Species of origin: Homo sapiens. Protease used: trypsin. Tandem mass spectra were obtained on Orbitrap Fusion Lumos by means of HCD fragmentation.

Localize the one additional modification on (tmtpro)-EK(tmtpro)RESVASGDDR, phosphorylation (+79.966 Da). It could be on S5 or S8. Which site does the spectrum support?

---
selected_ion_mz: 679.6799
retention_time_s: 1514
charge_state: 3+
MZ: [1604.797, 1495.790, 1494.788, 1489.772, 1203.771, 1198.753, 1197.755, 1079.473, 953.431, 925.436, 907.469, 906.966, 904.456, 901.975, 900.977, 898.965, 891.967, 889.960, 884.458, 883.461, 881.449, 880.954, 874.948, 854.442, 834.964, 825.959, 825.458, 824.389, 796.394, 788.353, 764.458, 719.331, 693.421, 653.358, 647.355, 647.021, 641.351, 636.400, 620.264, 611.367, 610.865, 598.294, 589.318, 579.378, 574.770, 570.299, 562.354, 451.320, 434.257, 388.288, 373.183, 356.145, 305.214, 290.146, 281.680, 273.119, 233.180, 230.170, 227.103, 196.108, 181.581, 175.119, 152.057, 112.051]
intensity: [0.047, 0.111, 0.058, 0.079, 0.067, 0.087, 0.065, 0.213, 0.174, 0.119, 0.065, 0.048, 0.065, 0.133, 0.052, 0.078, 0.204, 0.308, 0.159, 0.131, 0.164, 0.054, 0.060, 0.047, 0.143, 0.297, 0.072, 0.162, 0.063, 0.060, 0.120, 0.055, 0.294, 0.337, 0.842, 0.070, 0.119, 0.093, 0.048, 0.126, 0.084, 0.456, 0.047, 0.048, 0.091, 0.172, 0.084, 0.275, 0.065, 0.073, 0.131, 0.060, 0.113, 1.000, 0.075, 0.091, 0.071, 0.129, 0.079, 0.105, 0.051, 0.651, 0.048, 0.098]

S5 bears the modification, and the peptide is (tmtpro)-EK(tmtpro)RES(ph)VASGDDR. Fits S5, not S8: y6 at 620.264 and y7 at 719.331.

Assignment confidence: 99%
Peak labels: {"175.119": "y1", "290.146": "y2", "620.264": "y6", "719.331": "y7", "434.257": "b1", "273.119": "y2-NH3", "788.353": "y8-H3PO4", "610.865": "b5-H3PO4^2", "825.458": "b10-H3PO4^2", "647.021": "precursor-H3PO4^3", "305.214": "whole tag", "611.367": "b5-H3PO4^2 13C"}